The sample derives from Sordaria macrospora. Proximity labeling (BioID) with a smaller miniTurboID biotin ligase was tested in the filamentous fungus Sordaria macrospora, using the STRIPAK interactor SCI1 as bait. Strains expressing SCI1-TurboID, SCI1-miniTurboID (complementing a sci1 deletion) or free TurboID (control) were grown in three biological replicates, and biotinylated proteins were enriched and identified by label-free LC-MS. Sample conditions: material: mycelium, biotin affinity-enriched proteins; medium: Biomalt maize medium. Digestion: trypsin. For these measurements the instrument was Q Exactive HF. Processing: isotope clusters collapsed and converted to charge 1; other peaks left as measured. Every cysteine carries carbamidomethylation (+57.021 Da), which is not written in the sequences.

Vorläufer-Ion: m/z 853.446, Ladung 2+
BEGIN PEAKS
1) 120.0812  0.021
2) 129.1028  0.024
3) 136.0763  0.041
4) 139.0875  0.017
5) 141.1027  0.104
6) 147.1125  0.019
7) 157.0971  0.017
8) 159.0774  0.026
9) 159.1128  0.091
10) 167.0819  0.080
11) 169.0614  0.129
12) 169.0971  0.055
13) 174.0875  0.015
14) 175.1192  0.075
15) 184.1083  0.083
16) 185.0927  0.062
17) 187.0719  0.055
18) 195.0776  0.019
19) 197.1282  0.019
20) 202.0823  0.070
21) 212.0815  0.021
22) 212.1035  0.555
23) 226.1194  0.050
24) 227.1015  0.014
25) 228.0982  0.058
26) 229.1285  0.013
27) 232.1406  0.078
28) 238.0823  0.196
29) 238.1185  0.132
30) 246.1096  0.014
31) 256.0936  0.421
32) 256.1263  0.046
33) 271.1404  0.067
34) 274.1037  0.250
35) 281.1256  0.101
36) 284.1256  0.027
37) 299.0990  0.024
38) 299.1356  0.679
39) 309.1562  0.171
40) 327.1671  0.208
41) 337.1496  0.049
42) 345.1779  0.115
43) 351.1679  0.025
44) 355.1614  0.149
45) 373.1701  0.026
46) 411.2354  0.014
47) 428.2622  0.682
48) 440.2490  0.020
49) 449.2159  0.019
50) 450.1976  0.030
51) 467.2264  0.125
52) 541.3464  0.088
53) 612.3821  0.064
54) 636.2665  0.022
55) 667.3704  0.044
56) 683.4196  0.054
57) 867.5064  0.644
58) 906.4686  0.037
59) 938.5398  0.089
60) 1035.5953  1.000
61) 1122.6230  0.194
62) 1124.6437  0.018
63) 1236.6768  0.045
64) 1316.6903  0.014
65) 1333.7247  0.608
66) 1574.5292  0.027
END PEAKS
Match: EGSVPNSPAPSAALPVGR
Posterior probability: 0.99
PTMs: none | Theoretical neutral mass: 1704.8795 Da | Backbone bonds with an ion: 14 of 17 | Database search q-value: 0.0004 | From protein: RRM domain-containing protein (SMACR_01892, A0A8S8ZT56) | Location: 305-322 | Species: Sordaria macrospora | Neutral mass: 1704.877 Da | Order taken from the database: E1-G2, P10-S11, P15-V16
Fragment annotation:
- 1035.5953: y11
- 428.2622: y4
- 299.1356: internal PNS
- 867.5064: y9
- 1333.7247: y14
- 212.1035: internal PN
- 256.0936: b3-H2O
- 274.1037: b3
- 327.1671: internal APSA
- 1122.6230: y12
- 355.1614: b4-H2O
- 169.0614: b2-H2O
- 467.2264: internal PNSPA
- 345.1779: a4
- 141.1027: internal PA-CO
- 281.1256: internal PNS-H2O
- 938.5398: y10
- 541.3464: y5
- 184.1083: internal PN-CO
- 167.0819: internal SP-H2O
- 232.1406: y2
- 175.1192: y1
- 202.0823: internal NS
- 612.3821: y6
- 185.0927: internal SP
- 169.0971: internal PA
- 187.0719: b2
- 683.4196: y7
- 1236.6768: y13
- 667.3704: y14^2
- 373.1701: b4
- 159.0774: a2
- 129.1028: internal VG-CO
- 440.2490: internal PSAAL
- 197.1282: internal VP
- 157.0971: internal VG
- 174.0875: internal NS-CO
- 1316.6903: y14-NH3
- 246.1096: a3
- 411.2354: y4-NH3